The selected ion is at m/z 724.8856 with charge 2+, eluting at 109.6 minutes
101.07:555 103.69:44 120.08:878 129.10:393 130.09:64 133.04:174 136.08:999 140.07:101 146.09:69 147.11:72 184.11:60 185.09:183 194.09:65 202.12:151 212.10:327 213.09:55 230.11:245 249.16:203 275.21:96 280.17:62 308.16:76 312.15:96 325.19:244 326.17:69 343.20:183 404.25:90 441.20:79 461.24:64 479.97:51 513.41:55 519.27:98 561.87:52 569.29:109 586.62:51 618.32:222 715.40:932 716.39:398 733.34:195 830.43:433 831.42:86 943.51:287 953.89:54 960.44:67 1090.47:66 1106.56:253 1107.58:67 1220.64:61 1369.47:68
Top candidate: QTLYIDPVDEKK
Confidence in the match: 99%
Calculated mass: 1447.7559 Da; Mass error: +0.5 ppm; Bonds covered: 10 of 11; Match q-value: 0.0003; Source protein: Phosphoribosylamine--glycine ligase (purD, O25817); Precursor neutral mass: 1447.757 Da; Order taken from the database: Q1-T2
Marked peaks: 101.07 = a1; 129.10 = y1-H2O; 130.09 = y1-NH3; 136.08 = immonium Y; 147.11 = y1; 202.12 = a2; 212.10 = b2-H2O; 213.09 = b2-NH3; 230.11 = b2; 275.21 = y2; 312.15 = internal DPV; 325.19 = b3-H2O; 326.17 = b3-NH3; 343.20 = b3; 404.25 = y3; 441.20 = internal PVDE; 519.27 = y4; 569.29 = internal PVDEK; 715.40 = y6; 830.43 = y7; 831.42 = b7; 943.51 = y8; 1106.56 = y9

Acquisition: The study profiles the whole proteomes of 7 Helicobacter pylori strains by LC-MS/MS. It searches the data against a non-redundant tryptic peptide database built from 52 sequenced H. pylori genomes, so that strains without a sequenced genome can also be analysed. Strains are clustered by proteome profile and compared with genome-based clustering, and phosphorylation sites are identified. Recorded for this sample: organism: Helicobacter pylori. Digestion of the proteins employed trypsin.